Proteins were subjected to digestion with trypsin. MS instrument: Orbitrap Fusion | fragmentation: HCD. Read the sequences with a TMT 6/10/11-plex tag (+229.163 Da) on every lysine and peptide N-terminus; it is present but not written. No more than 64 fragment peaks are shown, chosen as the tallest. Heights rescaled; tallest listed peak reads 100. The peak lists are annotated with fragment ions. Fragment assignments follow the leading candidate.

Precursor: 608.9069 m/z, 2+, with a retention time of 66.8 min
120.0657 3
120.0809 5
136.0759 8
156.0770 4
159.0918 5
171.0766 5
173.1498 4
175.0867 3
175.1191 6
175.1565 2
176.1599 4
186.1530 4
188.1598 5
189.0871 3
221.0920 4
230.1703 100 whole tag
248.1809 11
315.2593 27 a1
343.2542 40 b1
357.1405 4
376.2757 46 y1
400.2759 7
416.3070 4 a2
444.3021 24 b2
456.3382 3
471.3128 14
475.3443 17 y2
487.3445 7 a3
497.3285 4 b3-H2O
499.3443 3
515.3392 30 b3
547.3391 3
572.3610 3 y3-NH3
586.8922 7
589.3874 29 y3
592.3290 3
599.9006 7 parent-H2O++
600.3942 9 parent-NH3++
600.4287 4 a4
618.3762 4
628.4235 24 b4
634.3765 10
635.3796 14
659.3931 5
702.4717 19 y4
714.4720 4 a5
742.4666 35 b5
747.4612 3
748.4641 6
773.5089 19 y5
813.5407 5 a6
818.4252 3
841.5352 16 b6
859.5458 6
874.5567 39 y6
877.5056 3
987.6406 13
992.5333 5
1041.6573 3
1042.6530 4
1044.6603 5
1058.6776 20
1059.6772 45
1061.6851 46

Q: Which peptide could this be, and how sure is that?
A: LTALNVK
Assignment confidence: confident

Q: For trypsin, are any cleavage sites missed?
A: There are none.

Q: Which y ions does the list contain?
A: y1, y2, y3, y4, y5 and y6.